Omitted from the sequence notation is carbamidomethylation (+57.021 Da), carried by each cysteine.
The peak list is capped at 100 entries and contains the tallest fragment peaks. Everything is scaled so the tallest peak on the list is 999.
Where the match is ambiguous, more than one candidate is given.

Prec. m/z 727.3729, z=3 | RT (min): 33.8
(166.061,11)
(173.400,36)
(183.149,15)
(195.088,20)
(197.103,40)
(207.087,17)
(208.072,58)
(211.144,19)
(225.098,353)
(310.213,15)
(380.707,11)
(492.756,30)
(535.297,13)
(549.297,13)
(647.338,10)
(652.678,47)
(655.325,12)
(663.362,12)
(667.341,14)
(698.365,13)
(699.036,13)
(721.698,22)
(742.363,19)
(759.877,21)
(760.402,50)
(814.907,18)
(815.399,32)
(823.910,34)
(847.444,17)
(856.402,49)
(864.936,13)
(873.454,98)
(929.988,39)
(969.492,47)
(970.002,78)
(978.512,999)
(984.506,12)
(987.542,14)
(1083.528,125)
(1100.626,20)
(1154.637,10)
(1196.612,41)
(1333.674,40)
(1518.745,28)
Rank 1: SHPIVQGQHININSFTMTR
Probability: 99%
Modified residues: none; Molecular formula: C94H150N30O28S; Calculated monoisotopic mass: 2179.0957 Da; Intensity explained: 85%; Bonds covered: 12 of 18; Source protein: WD40-like Beta Propeller Repeat protein (FEAC_03170, A0A0D8FXK3); Location: 117-135; Organism: Ferrimicrobium acidiphilum; Observed mass: 2179.097 Da
Fragment ions: 183.15 [int(PI-CO)]; 197.10 [a2]; 207.09 [b2-H2O]; 211.14 [int(PI)]; 225.10 [b2]; 310.21 [int(PIV)]; 492.76 [b9^2]; 549.30 [b10^2]; 652.68 [y17^3]; 655.33 [y5]; 667.34 [y11^2]; 698.37 [y18^3]; 721.70 [precursor-NH3^3]; 742.36 [y6]; 759.88 [y13^2]; 814.91 [y14-H2O^2]; 815.40 [y14-NH3^2]; 823.91 [y14^2]; 847.44 [b8]; 856.40 [y7]; 864.94 [y15-NH3^2]; 929.99 [y16^2]; 969.49 [y8]; 970.00 [y17-NH3^2]; 978.51 [y17^2]; 984.51 [b9]; 1083.53 [y9]; 1196.61 [y10]; 1333.67 [y11]; 1518.75 [y13]

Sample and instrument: Taxon: Ferrimicrobium acidiphilum DSM 19497. The sample: run type: fraction series; strain: DSM 19497; material: cells; fraction: basic reverse phase fraction 02. Proteolysis was carried out with trypsin. Instrument: Orbitrap Fusion, HCD.